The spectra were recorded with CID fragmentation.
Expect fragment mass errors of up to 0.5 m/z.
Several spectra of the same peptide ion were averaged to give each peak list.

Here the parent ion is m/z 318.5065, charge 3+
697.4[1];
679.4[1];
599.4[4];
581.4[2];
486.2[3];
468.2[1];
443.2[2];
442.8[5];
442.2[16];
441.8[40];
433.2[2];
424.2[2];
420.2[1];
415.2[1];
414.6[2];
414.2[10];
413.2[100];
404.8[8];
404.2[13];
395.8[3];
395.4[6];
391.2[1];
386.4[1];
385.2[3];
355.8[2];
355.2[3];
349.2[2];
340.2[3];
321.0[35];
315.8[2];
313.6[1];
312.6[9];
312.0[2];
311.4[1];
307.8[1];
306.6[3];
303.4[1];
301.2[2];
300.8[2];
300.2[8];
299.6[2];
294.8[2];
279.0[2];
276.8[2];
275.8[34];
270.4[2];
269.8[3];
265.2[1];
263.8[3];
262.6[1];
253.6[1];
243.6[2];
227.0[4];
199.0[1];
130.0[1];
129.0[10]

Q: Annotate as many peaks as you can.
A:
- y7++, 413.2
- y8++, 441.8
- y7+++, 275.8
- b8++ or y7-H2O++, 404.2
- b2, 129.0
- prec-H2O+++, 312.6
- y5++, 300.2
- y5, 599.4
- y4, 486.2
- b4, 355.2
- y3, 385.2

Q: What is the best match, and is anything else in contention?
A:
- AGPEITTHK [near certain]

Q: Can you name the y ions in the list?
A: y3, y4, y5, y7 and y8.